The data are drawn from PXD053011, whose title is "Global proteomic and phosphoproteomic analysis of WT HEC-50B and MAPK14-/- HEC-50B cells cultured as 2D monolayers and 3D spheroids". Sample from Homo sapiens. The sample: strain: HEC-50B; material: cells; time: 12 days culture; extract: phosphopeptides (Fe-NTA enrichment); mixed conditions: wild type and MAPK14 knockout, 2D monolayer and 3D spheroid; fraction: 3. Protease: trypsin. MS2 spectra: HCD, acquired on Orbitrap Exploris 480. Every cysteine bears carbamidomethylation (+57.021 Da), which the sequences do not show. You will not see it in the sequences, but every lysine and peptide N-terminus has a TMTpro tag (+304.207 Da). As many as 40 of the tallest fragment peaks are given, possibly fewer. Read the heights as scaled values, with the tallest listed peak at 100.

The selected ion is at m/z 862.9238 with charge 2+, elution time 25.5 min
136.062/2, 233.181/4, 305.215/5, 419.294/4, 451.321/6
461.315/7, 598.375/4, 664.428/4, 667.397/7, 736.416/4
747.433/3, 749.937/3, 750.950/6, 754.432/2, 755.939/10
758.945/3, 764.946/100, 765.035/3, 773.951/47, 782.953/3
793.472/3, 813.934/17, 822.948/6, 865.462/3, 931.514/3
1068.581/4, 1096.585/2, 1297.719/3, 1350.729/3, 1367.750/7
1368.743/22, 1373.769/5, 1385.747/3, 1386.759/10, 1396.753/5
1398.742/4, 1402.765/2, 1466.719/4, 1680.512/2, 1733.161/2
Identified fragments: 305.22 whole tag; 451.32 y1; 461.32 b1; 598.38 b2; 664.43 y4; 667.40 b3-H3PO4; 793.47 y5; 813.93 parent-H3PO4++
Best hit: RHS[Phospho]S[Phospho]EGGVK
Confidence: 0.90
Modified residues: phosphorylation on S3 and phosphorylation on S4
Theoretical neutral mass: 1723.8305 Da
Precursor mass error: +1.5 ppm
Share of listed intensity explained: 16%
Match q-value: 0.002
Stretches of unproven order: G6-V8